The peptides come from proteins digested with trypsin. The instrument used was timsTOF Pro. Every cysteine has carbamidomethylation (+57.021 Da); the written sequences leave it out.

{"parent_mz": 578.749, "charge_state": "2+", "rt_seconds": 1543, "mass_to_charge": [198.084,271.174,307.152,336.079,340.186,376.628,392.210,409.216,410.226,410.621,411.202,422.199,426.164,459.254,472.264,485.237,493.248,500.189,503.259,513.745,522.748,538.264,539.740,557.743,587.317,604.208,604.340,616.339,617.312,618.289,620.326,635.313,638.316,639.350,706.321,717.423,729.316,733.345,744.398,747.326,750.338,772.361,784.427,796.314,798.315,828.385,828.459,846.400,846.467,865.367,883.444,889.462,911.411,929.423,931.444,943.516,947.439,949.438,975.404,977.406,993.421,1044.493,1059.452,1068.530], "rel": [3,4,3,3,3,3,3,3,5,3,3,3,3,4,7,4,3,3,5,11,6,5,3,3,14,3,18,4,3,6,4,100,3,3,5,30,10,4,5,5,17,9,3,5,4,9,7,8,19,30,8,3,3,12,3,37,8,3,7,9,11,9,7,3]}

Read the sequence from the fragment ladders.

The precursor appears at m/z 578.749 with charge 2+; its neutral mass is 1155.483 Da.

With water plus a proton (19.018) as the starting point, the y ladder from the C-terminus reads:
y? 409.216: +390.198 = a gap, left open
y? 538.264: +129.048 = E
y? 635.313: +97.049 = P
y? 750.338: +115.025 = D
y? 865.367: +115.029 = D
y? 993.421: +128.054 = Q
From the last y ion up to MH+: 163.07 = Y

From these steps alone: YQDDPE{390.198}.

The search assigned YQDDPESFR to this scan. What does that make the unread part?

Gap 390.198 -> SFR (390.202)
The peptide's calculated mass is 1155.483 Da.

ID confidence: almost certain
Explained peaks:
409.22  y3+
538.26  y4+
618.29  y5-NH3+
635.31  y5+
750.34  y6+
865.37  y7+
975.40  y8-H2O+
993.42  y8+